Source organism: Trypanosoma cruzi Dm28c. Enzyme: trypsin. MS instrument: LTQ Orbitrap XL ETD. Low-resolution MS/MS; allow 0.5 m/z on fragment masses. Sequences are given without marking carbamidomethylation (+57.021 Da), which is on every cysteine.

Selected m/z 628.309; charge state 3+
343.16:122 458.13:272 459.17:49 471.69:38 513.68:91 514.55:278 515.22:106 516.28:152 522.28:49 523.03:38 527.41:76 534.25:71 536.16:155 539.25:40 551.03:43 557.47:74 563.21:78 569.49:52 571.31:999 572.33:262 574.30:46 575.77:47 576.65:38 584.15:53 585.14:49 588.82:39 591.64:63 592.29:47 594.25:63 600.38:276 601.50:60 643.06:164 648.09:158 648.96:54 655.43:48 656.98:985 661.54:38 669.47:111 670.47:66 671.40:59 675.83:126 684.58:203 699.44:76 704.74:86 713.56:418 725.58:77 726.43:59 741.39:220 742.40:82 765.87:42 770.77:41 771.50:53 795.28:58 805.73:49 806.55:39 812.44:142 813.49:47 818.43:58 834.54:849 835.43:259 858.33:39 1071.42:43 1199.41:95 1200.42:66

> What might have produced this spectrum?
DRYVNM[+15.9949]FEAGIIDPAR (prob. 99%)

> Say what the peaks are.
y3 +PAR = 343.16, y4 +D = 458.13, y5 +I = 571.31, y7 +GI = 741.39, y8 +A = 812.44, y12 2+ = 675.83, b4 = 534.25, b6 +NM[+15.9949] = 795.28, b8 +FE = 1071.42, b8 2+ = 536.16, b10 +AG = 1199.41, b10 2+ = 600.38, b11 2+ +I = 656.98, b12 2+ +I = 713.56, b13 2+ +D = 770.77, b4-H2O = 516.28, b12-NH3 2+ or b12-H2O 2+ = 704.74, y4 13C = 459.17, y5 13C = 572.33, y7 13C = 742.40, y8 13C = 813.49, b10 13C = 1200.42

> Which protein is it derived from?
Chaperonin HSP60, mitochondrial (HSP60, Q95046), residues 497 to 512; the same sequence is also encoded elsewhere (other genes: 14).